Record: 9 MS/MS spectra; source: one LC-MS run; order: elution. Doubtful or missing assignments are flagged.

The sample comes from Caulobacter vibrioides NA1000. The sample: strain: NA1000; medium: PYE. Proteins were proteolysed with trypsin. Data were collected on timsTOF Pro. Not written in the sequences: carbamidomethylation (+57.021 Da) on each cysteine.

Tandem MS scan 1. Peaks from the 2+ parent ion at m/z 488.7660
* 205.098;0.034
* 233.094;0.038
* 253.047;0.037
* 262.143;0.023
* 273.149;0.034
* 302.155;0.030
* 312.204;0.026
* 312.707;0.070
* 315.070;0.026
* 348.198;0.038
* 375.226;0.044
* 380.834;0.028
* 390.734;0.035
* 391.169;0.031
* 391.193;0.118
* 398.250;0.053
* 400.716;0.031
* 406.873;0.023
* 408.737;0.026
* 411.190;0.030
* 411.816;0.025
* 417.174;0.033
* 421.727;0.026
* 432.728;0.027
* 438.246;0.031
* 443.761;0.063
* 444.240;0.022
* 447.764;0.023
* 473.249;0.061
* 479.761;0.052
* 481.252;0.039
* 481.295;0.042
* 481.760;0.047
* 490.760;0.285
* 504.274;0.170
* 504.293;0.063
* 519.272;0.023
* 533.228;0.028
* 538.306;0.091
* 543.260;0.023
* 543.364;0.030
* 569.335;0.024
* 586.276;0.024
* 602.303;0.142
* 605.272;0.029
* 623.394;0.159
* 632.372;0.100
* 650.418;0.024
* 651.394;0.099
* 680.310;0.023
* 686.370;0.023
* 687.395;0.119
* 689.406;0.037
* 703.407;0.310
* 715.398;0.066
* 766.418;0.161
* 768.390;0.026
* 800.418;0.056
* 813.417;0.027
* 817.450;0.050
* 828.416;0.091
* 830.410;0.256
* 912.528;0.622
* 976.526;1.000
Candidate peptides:
- RLQM(ox)GLDK (90%)
Modifications: oxidation on M4; Calculated mass: 975.5172 Da; Matched intensity: 32%; Organism: Caulobacter vibrioides
Explained peaks:
262.143 y2
273.149 b4^2
375.226 y3
398.250 b3
479.761 precursor-H2O^2
602.303 b5
651.394 b6-CH4SO
715.398 b6
830.410 b7
976.526 precursor

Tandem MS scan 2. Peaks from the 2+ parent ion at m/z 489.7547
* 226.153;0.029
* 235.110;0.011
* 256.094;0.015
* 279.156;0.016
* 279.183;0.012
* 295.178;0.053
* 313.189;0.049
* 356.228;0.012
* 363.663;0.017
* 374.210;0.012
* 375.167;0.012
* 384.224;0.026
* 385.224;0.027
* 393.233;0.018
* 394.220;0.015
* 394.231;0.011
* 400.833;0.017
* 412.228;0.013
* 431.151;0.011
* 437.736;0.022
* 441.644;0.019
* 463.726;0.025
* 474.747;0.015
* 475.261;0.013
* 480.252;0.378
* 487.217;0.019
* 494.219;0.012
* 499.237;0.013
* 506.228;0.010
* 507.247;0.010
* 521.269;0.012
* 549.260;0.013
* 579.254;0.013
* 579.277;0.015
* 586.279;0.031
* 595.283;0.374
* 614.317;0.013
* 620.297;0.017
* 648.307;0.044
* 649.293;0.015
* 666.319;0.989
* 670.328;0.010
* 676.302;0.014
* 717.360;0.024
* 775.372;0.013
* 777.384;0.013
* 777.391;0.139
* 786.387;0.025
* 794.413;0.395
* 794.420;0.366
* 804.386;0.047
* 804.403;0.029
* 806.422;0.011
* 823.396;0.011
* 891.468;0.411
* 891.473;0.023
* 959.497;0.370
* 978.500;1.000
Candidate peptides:
- SPKADSFAR (99%)
Modifications: none; Calculated mass: 977.4930 Da; Matched intensity: 75%; Organism: Caulobacter vibrioides
Explained peaks:
226.153 int(PK)
295.178 b3-H2O
313.189 b3
356.228 a4
384.224 b4
480.252 y4
586.279 b6
595.283 y5
648.307 y6-H2O
649.293 y6-NH3
666.319 y6
777.391 y7-NH3
794.413 y7
804.386 b8
891.468 y8
978.500 precursor

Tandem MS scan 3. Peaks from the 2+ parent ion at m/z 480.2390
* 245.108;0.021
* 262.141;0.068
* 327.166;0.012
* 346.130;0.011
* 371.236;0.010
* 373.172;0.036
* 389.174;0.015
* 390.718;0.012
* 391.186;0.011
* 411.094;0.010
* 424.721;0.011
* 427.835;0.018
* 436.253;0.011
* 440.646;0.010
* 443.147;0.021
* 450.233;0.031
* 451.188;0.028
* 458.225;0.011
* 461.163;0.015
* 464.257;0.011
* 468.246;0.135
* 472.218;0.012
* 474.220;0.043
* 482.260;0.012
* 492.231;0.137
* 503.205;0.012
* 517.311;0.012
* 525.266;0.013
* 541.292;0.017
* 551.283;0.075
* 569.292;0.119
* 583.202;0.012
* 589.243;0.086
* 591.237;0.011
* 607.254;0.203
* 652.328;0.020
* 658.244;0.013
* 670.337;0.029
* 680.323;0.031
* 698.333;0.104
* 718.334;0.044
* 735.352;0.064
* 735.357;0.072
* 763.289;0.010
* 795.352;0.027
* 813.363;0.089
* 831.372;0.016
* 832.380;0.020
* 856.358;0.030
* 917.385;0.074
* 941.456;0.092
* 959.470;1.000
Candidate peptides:
- (pyro)-QLKDTEDK (99%)
Modifications: cyclisation to pyroglutamate on the N-terminus; Calculated mass: 958.4607 Da; Matched intensity: 78%; Organism: Caulobacter vibrioides
Explained peaks:
262.141 y2
373.172 y3-H2O
391.186 y3
424.721 y7^2
450.233 b4-H2O
468.246 b4
474.220 y4-H2O
492.231 y4
551.283 b5-H2O
569.292 b5
589.243 y5-H2O
607.254 y5
670.337 a6
680.323 b6-H2O
698.333 b6
718.334 y6-NH3
735.352 y6
795.352 b7-H2O
813.363 b7
959.470 precursor

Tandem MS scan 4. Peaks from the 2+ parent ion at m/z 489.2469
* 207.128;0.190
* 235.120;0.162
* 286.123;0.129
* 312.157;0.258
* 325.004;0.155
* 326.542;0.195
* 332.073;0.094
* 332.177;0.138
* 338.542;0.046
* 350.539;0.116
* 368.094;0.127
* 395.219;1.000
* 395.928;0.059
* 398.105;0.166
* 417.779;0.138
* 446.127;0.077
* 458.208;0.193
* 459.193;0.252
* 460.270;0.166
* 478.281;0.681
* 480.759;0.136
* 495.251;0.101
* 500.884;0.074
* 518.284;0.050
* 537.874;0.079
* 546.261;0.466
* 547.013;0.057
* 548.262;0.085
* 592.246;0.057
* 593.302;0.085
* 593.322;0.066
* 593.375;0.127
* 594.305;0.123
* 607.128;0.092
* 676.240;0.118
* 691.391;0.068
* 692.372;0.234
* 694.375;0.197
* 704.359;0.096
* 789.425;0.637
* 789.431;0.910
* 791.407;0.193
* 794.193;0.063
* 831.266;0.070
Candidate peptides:
- GMPVDPHPK (98%)
Modifications: none; Calculated mass: 976.4800 Da; Matched intensity: 37%; Organism: Caulobacter vibrioides
Explained peaks:
286.123 b3
312.157 int(PVD)
395.219 y7^2
460.270 y4-H2O
478.281 y4
593.302 y5
692.372 y6
789.425 y7

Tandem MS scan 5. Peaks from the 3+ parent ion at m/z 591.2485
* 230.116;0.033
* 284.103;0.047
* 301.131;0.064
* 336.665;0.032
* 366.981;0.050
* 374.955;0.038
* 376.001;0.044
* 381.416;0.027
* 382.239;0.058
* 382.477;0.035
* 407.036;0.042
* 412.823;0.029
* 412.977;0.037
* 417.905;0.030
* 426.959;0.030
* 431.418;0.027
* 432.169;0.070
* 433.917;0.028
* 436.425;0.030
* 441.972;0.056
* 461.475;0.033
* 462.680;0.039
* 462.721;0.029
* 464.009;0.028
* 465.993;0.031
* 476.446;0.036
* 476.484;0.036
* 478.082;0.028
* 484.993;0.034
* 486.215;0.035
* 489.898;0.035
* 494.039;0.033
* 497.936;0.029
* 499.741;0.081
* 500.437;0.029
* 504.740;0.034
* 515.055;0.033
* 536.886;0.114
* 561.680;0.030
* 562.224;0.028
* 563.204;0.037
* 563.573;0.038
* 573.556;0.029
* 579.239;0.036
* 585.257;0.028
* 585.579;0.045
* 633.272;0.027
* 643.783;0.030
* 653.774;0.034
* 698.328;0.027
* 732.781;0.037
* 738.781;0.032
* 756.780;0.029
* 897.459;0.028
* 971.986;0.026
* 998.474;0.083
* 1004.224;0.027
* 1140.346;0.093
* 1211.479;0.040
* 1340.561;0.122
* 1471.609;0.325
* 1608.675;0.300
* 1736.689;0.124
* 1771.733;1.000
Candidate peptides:
- YHMGASSDREFDDNK (60%)
- anything else (40%)
Explained peaks:
301.131 b2
432.169 b3
585.257 precursor-H2O^3
585.579 precursor-NH3^3
633.272 y11-H2O^2
1340.561 y12
1471.609 y13
1608.675 y14
1771.733 precursor

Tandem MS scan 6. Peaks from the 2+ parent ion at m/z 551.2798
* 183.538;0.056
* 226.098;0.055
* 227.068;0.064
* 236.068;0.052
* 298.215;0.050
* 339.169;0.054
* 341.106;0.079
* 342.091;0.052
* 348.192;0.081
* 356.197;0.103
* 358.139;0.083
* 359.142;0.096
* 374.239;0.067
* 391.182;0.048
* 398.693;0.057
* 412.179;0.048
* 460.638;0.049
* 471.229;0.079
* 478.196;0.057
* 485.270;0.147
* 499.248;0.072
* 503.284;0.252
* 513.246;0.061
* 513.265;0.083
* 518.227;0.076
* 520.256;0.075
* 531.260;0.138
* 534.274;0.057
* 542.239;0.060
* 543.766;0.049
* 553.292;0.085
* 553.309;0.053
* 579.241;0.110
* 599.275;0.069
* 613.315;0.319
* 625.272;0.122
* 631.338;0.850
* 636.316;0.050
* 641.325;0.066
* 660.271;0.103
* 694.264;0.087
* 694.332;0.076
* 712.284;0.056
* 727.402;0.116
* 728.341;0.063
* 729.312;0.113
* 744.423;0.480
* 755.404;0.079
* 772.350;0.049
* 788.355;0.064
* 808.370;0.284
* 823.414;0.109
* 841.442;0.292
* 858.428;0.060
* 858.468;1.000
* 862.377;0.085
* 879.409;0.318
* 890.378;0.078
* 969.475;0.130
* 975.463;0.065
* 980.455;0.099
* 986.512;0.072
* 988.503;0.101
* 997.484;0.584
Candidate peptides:
- NENIQELNK (99%)
Modifications: none; Calculated mass: 1100.5462 Da; Matched intensity: 42%; Organism: Caulobacter vibrioides
Explained peaks:
227.068 b2-NH3
341.106 b3-NH3
358.139 b3
374.239 y3
471.229 b4
485.270 y4-H2O
503.284 y4
599.275 b5
631.338 y5
727.402 y6-NH3
744.423 y6
841.442 y7-NH3
858.468 y7

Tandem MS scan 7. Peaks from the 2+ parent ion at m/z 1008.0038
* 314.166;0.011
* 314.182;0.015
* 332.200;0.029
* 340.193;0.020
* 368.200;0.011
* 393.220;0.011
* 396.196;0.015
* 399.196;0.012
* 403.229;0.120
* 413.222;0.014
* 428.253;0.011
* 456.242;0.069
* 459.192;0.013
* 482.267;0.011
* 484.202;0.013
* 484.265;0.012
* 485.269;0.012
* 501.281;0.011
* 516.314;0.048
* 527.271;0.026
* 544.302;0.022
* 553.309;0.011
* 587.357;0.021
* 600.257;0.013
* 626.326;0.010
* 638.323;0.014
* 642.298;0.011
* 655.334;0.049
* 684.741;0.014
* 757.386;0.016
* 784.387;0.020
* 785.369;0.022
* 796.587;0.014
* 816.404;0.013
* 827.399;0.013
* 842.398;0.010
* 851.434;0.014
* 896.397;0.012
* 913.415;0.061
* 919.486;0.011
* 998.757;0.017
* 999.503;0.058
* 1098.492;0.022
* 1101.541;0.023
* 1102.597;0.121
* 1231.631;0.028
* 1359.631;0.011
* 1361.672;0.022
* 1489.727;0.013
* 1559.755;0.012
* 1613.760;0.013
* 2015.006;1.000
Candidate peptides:
- LEAAAAQEEPSPYAAIAQGK (90%)
Modifications: none; Calculated mass: 2014.0007 Da; Matched intensity: 78%; Organism: Caulobacter vibrioides
Explained peaks:
314.166 b3
314.182 y3-H2O
403.229 y4
428.253 a5
456.242 b5
484.202 int(QEEP)
516.314 y5
587.357 y6
638.323 b7-NH3
655.334 b7
784.387 b8
851.434 y17^2
896.397 b9-NH3
913.415 b9
999.503 precursor-NH3^2
1102.597 y11
1231.631 y12
1559.755 y15
1613.760 y16-NH3
2015.006 precursor

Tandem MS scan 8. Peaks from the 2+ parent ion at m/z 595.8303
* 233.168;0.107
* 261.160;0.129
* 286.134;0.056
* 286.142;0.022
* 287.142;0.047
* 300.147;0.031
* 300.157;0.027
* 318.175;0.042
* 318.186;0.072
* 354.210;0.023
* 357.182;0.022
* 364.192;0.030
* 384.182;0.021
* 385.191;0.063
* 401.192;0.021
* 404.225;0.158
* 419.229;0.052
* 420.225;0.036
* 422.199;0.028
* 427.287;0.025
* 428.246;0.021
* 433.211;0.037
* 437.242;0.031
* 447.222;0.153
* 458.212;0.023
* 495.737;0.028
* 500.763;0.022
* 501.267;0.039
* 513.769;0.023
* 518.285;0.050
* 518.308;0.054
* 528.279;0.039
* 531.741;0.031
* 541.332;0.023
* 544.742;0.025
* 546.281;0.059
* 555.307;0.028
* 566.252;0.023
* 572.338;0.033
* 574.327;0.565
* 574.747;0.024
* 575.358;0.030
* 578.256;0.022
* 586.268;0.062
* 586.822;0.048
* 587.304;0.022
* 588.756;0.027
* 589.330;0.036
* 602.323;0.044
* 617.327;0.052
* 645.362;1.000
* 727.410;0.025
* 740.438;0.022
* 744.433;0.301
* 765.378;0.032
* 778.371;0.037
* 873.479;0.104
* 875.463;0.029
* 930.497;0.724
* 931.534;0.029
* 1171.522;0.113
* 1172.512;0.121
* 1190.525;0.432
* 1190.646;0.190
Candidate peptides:
- FLGEVAGLSAAR (99%)
Modifications: none; Calculated mass: 1189.6455 Da; Matched intensity: 64%; Organism: Caulobacter vibrioides
Explained peaks:
233.168 a2
261.160 b2
404.225 y4
419.229 a4
437.242 y9^2
447.222 b4
528.279 b5-H2O
574.327 y6
586.822 precursor-H2O^2
589.330 a6
617.327 b6
645.362 y7
727.410 y8-NH3
744.433 y8
873.479 y9
930.497 y10
1190.646 precursor

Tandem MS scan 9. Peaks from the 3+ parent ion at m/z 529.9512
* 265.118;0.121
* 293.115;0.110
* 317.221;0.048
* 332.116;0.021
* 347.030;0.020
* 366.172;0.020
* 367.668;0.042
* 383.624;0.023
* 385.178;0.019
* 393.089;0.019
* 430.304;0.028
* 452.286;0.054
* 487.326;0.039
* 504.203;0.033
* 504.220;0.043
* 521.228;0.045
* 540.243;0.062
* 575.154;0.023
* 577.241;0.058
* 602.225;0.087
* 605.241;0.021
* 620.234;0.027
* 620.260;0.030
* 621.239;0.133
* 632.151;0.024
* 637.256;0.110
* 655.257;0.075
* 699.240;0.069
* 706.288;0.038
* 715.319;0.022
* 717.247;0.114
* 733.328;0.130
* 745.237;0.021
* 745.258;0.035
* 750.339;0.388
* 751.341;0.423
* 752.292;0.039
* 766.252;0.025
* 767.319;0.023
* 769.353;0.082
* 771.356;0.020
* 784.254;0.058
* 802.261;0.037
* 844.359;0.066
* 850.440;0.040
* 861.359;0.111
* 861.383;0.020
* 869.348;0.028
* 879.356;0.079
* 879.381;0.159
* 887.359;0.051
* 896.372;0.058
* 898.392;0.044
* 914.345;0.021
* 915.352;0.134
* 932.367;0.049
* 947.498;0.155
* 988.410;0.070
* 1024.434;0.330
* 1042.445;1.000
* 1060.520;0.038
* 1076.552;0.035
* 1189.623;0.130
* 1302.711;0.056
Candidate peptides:
- GDLLIEPTDKLSMR (90%)
Modifications: none; Calculated mass: 1586.8338 Da; Matched intensity: 8%; Organism: Caulobacter vibrioides
Explained peaks:
850.440 y7
947.498 y8
1076.552 y9
1189.623 y10
1302.711 y11